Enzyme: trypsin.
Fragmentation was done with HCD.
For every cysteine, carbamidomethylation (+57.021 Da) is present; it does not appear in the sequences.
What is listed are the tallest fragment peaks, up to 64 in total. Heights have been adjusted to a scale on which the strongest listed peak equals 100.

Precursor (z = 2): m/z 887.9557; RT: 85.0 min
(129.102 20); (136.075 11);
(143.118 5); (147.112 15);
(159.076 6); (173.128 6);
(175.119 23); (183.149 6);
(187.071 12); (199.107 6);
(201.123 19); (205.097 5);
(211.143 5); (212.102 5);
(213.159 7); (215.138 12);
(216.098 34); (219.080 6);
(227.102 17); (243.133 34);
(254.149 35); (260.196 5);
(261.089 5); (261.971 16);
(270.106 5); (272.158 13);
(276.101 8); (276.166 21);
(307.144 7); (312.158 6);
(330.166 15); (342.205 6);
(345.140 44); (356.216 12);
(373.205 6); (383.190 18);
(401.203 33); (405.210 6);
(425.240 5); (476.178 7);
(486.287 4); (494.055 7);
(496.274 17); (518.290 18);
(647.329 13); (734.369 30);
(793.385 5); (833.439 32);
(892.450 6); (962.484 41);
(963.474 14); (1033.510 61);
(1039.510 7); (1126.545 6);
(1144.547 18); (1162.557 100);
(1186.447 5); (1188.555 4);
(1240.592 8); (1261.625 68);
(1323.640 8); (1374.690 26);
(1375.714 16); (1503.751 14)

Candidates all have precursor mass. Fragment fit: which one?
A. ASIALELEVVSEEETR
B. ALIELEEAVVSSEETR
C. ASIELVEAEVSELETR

It's C: ASIELVEAEVSELETR. Ion types: b and y; matched: 6 for A, 3 for B and 16 for C.

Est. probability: 0.99
Peaks accounted for: y1 175.119, y2 276.166, y3 405.210, y4 518.290, y5 647.329, y6 734.369, y7 833.439, y8 962.484, y9 1033.510, y10 1162.557, y11 1261.625, y12 1374.690, y13 1503.751, b2 159.076, b3 272.158, b4 401.203, y10-H2O 1144.547, b3-H2O 254.149, b4-H2O 383.190, b5-H2O 496.274, a4 373.205, int SI-CO 173.128, int SI 201.123, int LV 213.159, int IE-CO 215.138, int IE 243.133, int SIE-H2O 312.158, int SIE 330.166, int IEL 356.216